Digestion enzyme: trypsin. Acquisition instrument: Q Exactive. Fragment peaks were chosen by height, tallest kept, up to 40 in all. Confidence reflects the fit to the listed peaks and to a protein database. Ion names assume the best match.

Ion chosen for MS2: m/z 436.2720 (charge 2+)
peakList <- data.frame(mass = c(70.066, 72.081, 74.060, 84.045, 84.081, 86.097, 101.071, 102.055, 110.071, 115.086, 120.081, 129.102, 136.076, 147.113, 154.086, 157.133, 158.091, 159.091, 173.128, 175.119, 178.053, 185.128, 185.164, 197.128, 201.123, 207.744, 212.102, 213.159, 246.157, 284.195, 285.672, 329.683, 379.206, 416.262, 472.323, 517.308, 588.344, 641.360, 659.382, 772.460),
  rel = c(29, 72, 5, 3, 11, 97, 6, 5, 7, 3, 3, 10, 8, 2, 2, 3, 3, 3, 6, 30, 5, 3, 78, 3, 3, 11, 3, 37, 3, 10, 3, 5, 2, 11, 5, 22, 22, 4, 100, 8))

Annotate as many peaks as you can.
mz,ion
72.081,immonium V
74.060,immonium T
86.097,immonium L/I
157.133,LA-CO internal
158.091,y1-NH3
175.119,y1
185.128,LA internal
185.164,a2
213.159,b2
246.157,y2
284.195,b3
285.672,y6-H2O^2
416.262,y4
517.308,y5
588.344,y6
659.382,y7
772.460,y8

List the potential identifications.
VLAATGLAR
Estimated confidence: confident, 99%

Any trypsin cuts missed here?
It has none.